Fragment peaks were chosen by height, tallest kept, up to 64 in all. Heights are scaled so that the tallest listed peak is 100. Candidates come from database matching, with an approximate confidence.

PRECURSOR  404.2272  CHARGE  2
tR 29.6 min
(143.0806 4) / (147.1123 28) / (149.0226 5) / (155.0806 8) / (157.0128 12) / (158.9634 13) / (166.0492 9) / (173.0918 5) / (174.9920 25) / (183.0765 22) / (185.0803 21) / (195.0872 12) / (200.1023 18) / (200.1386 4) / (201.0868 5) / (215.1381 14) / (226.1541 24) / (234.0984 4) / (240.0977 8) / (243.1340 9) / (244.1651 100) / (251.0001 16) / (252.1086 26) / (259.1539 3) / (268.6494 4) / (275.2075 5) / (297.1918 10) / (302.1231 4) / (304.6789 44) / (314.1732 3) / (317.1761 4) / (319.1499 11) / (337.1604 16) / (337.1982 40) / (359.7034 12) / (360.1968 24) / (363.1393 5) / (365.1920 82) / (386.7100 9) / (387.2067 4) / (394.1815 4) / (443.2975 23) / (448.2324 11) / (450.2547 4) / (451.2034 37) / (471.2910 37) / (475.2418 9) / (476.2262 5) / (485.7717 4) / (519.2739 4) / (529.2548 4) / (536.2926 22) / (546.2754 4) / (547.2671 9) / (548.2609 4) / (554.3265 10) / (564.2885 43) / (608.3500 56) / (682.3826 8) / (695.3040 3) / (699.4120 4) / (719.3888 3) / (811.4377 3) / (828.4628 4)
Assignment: AQHGGIPK, probability 0.99
Chemical formula: C35H58N12O10 | Theoretical neutral mass: 806.4399 Da | Backbone bonds with an ion: 6 of 7
Assigned peaks:
y1+	147.1123
y2+	244.1651
y5+	471.2910
y6+	608.3500
y6++	304.6789
b2+	200.1023
b3+	337.1604
b4+	394.1815
b5+	451.2034
b6+	564.2885
y2-H2O+	226.1541
y7-NH3++	360.1968
b2-NH3+	183.0765
b3-H2O+	319.1499
b6-H2O+	546.2754
a6+	536.2926
internal HG	195.0872
internal HGG	252.1086
internal HGGI	365.1920

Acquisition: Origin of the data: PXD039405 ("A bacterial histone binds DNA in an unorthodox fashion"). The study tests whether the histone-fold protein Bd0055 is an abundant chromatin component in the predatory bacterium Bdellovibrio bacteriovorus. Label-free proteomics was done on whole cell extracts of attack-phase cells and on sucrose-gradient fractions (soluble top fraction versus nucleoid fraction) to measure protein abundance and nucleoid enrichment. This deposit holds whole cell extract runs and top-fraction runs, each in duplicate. Conditions of this sample: organism: Bdellovibrio bacteriovorus; material: cells; extract: whole cell extract; method: Q Exactive, HCD, 120 min gradient. enzyme=trypsin. These are HCD spectra.